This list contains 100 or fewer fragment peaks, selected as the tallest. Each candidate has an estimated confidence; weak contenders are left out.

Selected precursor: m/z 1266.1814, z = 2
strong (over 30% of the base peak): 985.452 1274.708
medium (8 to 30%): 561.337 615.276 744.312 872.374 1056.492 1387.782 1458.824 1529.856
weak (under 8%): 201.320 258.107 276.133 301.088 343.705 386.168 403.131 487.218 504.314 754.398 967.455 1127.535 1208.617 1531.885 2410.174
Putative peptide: QDIFQEQLAAIPEFLNIGPLFK
Conf.: high
Calculated monoisotopic mass: 2530.3472 Da
Precursor error: +0.4 ppm
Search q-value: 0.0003
Protein: Coatomer subunit gamma-2 (COPG2, Q9UBF2)
Position in protein: 608-629
Species: Homo sapiens
Neutral mass: 2530.348 Da
Residues whose order the peaks leave open: Q1-L8, P12-I17, P19-K22
Annotation: int(QE) 258.11, int(FQ) 276.13, b4-NH3 487.22, y4 504.31, y5 561.34, b5-NH3 615.28, b6-NH3 744.31, b7-NH3 872.37, b8-NH3 985.45, b9-NH3 1056.49, b10-NH3 1127.54, y11 1274.71, y12 1387.78, y13 1458.82, y14 1529.86

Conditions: The sample was sourced from Homo sapiens. Experimental condition: strain: HCT116; material: cells; treatment: doxorubicin and biotin; dose: doxorubicin 1 µM; biotin 50 µM; time: 24 h; medium: McCoy's 5A with dialyzed FBS; extract: streptavidin enrichment of biotinylated proteins. Cleavage enzyme: trypsin. What were the spectra measured on? Q Exactive. Multiply charged fragments may be listed at their singly charged m/z, since the data were charge-deconvoluted.